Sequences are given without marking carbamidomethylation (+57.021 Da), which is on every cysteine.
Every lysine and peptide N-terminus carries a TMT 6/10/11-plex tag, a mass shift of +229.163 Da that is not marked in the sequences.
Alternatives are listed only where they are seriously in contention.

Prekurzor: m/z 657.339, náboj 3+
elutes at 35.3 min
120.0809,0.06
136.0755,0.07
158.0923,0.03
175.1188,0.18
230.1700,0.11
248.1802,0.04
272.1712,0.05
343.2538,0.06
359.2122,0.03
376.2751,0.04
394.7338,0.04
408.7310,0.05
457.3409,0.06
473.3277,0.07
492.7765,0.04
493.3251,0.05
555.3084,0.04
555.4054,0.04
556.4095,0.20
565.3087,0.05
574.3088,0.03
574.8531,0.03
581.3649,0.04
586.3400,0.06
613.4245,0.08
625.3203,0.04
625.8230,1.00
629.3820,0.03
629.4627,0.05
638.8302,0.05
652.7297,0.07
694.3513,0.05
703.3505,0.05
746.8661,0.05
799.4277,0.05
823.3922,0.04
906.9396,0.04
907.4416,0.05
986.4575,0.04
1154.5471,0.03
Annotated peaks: [(175.1188, "y1 +R"), (565.3087, "y5"), (694.3513, "y6 +E"), (823.3922, "y7 +E"), (986.4575, "y8 +Y"), (1154.5471, "y10 +PA"), (359.2122, "b1 +E"), (408.7310, "b5^2"), (492.7765, "b7^2 +PA"), (574.3088, "b8^2 +Y"), (638.8302, "b9^2 +E"), (703.3505, "b10^2 +E"), (746.8661, "b11^2 +S"), (158.0923, "y1-17"), (555.3084, "b3-17"), (799.4277, "b5-17"), (120.0809, "Imm-F"), (136.0755, "Imm-Y"), (230.1700, "cleaved tag")]
Suggested sequence: ERGPFPAYEESVFGR
Conf.: 0.99
Other contenders: none
Mods: only the fixed ones
Intensity explained: 33%
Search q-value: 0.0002
Neutral mass: 1968.995 Da
Order not shown by the fragments: R2-F5, P6-A7, V12-G14

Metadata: Biological source: Oceanidesulfovibrio marinus. The digestion used trypsin. Fragmentation was carried out by HCD, with Q Exactive Plus as the instrument.